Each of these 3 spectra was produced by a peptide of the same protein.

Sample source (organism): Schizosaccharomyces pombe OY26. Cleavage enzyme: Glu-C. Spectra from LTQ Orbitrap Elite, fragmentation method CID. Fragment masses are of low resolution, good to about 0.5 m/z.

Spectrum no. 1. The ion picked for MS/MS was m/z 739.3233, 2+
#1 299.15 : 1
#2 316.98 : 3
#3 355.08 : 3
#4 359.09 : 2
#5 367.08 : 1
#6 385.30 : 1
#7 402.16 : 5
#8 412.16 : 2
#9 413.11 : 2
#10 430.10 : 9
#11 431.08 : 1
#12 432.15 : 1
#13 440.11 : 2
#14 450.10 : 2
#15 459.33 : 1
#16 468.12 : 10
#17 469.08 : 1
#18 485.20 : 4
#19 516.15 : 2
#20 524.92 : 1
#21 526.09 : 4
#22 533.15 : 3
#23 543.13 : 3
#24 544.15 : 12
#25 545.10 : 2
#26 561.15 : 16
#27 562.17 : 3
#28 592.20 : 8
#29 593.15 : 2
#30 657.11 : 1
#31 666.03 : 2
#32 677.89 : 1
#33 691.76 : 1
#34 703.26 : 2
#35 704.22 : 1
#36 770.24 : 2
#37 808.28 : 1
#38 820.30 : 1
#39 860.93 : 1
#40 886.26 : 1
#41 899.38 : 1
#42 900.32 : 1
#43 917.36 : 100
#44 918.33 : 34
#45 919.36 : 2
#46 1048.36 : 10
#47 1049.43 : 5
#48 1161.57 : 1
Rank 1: SDNLMPVEC(cam)QRE 99%
Labelled peaks: y7+ = 917.36, y7+ 13C = 918.33, b5+ = 561.15, b5-NH3+ = 544.15, y8+ = 1048.36, b4+ = 430.10, y4+ = 592.20, y8+ 13C = 1049.43, a4+ = 402.16, b5+ 13C = 562.17, b5-H2O+ = 543.13, b3+ = 316.98, a5+ = 533.15, b5-NH3+ 13C = 545.10, y4+ 13C = 593.15, b4+ 13C = 431.08

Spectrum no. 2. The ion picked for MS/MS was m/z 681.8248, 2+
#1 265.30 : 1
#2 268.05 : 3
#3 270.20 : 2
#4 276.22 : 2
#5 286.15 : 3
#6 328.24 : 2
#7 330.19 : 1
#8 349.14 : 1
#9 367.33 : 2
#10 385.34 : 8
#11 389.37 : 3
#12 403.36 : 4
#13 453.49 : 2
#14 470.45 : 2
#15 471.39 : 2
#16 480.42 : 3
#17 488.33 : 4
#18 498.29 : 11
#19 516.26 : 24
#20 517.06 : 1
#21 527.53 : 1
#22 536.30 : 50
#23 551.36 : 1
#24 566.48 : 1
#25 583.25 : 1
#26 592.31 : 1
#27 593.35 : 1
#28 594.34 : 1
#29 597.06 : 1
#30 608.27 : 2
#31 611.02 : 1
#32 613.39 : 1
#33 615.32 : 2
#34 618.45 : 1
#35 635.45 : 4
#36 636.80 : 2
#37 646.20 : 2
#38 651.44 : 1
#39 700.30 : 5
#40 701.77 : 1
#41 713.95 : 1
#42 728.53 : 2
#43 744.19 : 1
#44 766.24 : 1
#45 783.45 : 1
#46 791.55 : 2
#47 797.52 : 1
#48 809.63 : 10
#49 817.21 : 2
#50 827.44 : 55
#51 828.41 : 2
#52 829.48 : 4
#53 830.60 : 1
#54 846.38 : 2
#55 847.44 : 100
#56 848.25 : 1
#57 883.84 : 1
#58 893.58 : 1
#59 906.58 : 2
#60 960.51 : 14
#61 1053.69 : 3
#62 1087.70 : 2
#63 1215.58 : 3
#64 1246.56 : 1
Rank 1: DTSVLPDVPYQE 99%
Labelled peaks: y7+ = 847.44, b8+ = 827.44, y4+ = 536.30, b5+ = 516.26, y8+ = 960.51, b5-H2O+ = 498.29, b8-H2O+ = 809.63, b4-H2O+ = 385.34, b4+ = 403.36, y5+ = 635.45, a5+ = 488.33, y7-H2O+ = 829.48, b11+ = 1215.58, b3-H2O+ = 286.15, b8+ 13C = 828.41, y7+ 13C = 848.25, y7-H2O+ 13C = 830.60

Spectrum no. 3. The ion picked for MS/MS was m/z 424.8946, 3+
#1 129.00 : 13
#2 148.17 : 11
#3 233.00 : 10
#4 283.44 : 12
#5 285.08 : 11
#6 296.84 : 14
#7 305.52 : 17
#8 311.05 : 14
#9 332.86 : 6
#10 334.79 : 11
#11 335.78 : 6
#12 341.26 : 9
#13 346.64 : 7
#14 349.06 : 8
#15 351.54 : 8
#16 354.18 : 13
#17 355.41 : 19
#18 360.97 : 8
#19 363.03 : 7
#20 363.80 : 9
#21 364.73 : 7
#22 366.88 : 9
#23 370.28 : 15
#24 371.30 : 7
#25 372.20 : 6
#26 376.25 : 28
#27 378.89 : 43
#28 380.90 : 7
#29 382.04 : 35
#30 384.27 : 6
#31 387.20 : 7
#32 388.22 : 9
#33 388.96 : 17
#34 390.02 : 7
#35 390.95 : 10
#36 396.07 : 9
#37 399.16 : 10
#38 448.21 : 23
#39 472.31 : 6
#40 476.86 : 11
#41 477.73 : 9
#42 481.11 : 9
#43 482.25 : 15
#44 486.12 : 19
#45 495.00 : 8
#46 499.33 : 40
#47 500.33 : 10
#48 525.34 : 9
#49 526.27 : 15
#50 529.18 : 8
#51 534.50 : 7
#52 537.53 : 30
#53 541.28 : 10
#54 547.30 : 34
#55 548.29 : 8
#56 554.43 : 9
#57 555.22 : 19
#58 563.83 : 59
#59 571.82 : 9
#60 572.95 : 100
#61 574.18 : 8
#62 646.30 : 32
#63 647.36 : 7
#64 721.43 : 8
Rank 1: KAGNKQVVYHE 99%
Labelled peaks: y10++ = 572.95, y6-H2O++ = 378.89, b5+ = 499.33, y4+ = 547.30, y5+ = 646.30, y9++ = 537.53, y3+ = 448.21, b4-NH3+ = 354.18, y1+ = 148.17, y2+ = 285.08, b5+ 13C = 500.33, b10-H2O++ = 554.43, b7++ = 363.80, b9++ = 495.00, y4+ 13C = 548.29, y5+ 13C = 647.36

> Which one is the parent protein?
Serine O-succinyltransferase (cys2, Q10341).

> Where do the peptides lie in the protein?
DTSVLPDVPYQE (396-407), SDNLMPVECQRE (442-453), KAGNKQVVYHE (460-470).

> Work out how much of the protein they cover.
Coverage: 35 of 504 residues, 7%.